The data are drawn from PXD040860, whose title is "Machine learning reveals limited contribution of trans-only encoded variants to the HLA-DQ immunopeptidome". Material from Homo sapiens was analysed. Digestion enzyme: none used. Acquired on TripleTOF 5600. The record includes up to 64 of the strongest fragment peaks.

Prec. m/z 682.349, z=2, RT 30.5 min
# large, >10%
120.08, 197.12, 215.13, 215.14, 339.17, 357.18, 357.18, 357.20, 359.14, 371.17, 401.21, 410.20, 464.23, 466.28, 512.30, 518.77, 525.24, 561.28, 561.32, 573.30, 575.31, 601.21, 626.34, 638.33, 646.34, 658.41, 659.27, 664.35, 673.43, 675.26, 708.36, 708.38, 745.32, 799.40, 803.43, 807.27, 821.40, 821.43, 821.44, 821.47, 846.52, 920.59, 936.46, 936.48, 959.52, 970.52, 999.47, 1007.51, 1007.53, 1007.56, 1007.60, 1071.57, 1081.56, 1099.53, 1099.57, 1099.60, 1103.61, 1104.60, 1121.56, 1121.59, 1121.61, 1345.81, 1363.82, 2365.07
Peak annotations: y5 = 561.28 | y6 = 708.36 | y7 = 821.44 | y8 = 936.48 | y9 = 1007.51 | y10 = 1121.56 | b3 = 357.18 | b8 = 959.52 | y7-H2O = 803.43 | b3-H2O = 339.17 | b4-H2O = 410.20 | b5-H2O = 525.24 | b6-H2O = 638.33 | b9-NH3 = 999.47 | b10-H2O = 1099.57 | a2 = 215.14 | imm. F = 120.08
Proposed peptide: ELNADLFRGTLD
Match confidence: 0.99
Modifications: none; Monoisotopic mass: 1362.6779 Da; Matched intensity: 35%; Protein: Heat shock cognate 71 kDa protein (HSPA8, P11142); Residues: 304-315; Measured neutral mass: 1362.683 Da; Order taken from the database: E1-L2, G9-D12